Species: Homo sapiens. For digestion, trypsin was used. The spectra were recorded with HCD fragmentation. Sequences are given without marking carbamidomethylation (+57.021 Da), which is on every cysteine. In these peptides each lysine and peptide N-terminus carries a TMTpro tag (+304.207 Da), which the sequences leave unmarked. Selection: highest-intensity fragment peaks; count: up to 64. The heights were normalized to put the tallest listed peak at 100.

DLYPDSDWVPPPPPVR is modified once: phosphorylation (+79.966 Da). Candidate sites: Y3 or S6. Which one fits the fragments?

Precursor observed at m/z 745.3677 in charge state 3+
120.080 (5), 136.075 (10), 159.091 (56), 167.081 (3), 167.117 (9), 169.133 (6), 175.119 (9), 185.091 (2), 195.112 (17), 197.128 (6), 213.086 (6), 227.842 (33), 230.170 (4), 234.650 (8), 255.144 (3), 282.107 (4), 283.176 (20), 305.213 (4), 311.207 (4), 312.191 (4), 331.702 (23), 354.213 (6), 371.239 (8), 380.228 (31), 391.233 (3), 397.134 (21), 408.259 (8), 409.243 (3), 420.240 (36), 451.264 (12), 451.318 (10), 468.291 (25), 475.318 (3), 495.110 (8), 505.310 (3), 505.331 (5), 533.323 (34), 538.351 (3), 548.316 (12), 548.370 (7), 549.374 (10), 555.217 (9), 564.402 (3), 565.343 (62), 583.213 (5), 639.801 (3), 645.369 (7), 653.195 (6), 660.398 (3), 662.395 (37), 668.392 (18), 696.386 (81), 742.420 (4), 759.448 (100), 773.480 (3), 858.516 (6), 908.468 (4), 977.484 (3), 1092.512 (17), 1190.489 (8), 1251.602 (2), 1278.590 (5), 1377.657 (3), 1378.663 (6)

Assigned site S6: DLYPDS[Phospho]DWVPPPPPVR. b3 at 696.386 and b5 at 908.468 will fit S6 but will not fit Y3.

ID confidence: 0.99
Fragment annotation: Y immonium = 136.075, W immonium = 159.091, int(PP-CO) = 167.117, int(VP-CO) = 169.133, y1 = 175.119, int(PD-CO) = 185.091, int(PP) = 195.112, int(VP) = 197.128, int(PD) = 213.086, y4²⁺ = 234.650, y5²⁺ = 283.176, cleaved tag = 305.213, y6²⁺ = 331.702, y3-NH3 = 354.213, y3 = 371.239, y7²⁺ = 380.228, int(VPPP) = 391.233, b1 = 420.240, y4-NH3 = 451.264, y4 = 468.291, int(PDS[Phospho]D) = 495.110, a2 = 505.331, b2 = 533.323, y5-NH3 = 548.316, y5 = 565.343, y6-NH3 = 645.369, y6 = 662.395, a3 = 668.392, b3 = 696.386, y7-NH3 = 742.420, y7 = 759.448, y8 = 858.516, b5 = 908.468, b6-H3PO4 = 977.484, b7-H3PO4 = 1092.512, b7 = 1190.489, b8-H3PO4 = 1278.590, b9-H3PO4 = 1377.657